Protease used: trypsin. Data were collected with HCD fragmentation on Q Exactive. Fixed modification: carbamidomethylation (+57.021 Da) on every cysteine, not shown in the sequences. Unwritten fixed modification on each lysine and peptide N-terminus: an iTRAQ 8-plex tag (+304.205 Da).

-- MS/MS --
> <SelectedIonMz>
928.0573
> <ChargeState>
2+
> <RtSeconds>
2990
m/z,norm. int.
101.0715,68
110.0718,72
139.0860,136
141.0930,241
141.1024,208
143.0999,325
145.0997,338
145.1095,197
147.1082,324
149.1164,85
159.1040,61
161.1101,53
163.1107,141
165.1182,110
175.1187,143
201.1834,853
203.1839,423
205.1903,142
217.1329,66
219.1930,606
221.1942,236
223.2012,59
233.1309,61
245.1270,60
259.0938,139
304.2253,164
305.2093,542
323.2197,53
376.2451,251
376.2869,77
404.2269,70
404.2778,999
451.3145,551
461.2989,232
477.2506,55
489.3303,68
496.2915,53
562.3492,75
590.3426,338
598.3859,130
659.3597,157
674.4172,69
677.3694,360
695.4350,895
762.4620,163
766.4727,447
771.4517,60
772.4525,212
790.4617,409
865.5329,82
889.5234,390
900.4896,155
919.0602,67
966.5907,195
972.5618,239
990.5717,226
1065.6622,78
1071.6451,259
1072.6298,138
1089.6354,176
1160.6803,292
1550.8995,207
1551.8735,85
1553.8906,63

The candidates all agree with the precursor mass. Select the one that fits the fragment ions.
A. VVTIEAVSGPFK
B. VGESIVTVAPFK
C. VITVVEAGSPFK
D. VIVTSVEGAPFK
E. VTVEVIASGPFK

B, namely VGESIVTVAPFK. Matched b and y ions: 5 for A, 16 for B, 5 for C, 7 for D and 5 for E.

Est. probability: 0.99
Fragment matches: 217.1329 int PF-28 | 245.1270 int PF | 305.2093 intact tag | 376.2869 a1 | 404.2778 b1 | 451.3145 y1 | 461.2989 b2 | 562.3492 a3 | 590.3426 b3 | 598.3859 y2 | 659.3597 b4-18 | 677.3694 b4 | 695.4350 y3 | 762.4620 a5 | 766.4727 y4 | 772.4525 b5-18 | 790.4617 b5 | 865.5329 y5 | 889.5234 b6 | 919.0602 prec-18(2+) | 966.5907 y6 | 972.5618 b7-18 | 990.5717 b7 | 1065.6622 y7 | 1071.6451 b8-18 | 1089.6354 b8 | 1160.6803 b9